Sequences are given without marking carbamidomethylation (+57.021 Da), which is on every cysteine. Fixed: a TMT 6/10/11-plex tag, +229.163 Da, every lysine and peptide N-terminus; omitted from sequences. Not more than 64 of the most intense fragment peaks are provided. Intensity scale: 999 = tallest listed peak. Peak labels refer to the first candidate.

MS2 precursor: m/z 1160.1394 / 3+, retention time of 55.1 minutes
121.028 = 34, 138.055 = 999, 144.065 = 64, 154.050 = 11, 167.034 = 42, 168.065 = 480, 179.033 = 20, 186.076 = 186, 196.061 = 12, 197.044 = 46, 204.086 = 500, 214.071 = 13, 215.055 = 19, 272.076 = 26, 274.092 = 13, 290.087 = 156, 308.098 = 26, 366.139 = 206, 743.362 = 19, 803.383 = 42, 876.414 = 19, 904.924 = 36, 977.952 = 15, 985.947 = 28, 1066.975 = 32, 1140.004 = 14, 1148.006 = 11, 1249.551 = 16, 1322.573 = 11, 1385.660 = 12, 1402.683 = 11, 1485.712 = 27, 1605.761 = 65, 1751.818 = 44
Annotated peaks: none
Best candidate: none found

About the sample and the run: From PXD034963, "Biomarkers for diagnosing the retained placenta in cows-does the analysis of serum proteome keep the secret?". The specimen is from Bos taurus. Experimental condition: material: serum; time: 12-24 h after calving; mixed groups: retained placenta and physiologic puerperium samples plus pooled internal standard. Proteins were digested with trypsin. Source instrument: Q Exactive.